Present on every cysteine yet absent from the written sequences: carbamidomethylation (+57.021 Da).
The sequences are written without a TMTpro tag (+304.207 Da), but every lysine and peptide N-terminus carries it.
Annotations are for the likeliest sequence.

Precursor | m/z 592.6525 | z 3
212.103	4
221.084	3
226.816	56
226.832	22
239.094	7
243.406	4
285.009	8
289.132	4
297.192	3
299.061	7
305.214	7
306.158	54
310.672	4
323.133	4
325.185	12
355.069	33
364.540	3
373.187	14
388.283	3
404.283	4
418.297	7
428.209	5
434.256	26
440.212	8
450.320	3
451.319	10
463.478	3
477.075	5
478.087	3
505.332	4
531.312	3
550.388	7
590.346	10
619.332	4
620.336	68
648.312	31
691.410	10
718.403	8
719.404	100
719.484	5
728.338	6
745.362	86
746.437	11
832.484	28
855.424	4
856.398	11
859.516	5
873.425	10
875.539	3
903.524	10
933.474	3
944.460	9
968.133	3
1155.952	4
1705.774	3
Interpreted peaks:
ion	m/z
internal-PGG	212.103
y2-NH3	289.132
intact tag	305.214
y2	306.158
internal-PGGL	325.185
y7^2	373.187
y8-H2O^2	428.209
b1	434.256
internal-PGGLD	440.212
b2	620.336
y6	648.312
a3	691.410
b3	719.404
y7-NH3	728.338
y7	745.362
b4	832.484
y8-NH3	856.398
y8	873.425
b5	903.524
y9	944.460
Candidate sequences:
  EWVLAQPGGLDMR, 99%
Modifications: only the fixed ones; Monoisotopic mass: 1774.9361 Da; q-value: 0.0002; Protein match: ABC-type multidrug transporter with fused ATPase and permease domains (Bd2543, Q6MK68); Residues: 506-518; Species: Bdellovibrio bacteriovorus; Observed mass: 1774.936 Da; Order not shown by the fragments: G8-D11, M12-R13

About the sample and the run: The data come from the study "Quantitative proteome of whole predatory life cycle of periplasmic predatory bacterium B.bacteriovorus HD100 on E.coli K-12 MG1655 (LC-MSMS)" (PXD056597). The sample originates from Bdellovibrio bacteriovorus HD100. Conditions of this sample: strain: HD100 and K-12 MG1655; material: cell pellet; genotype: wild type; medium: Ca/HEPES buffer. The peptides come from proteins digested with trypsin. Acquired on Orbitrap Fusion Lumos.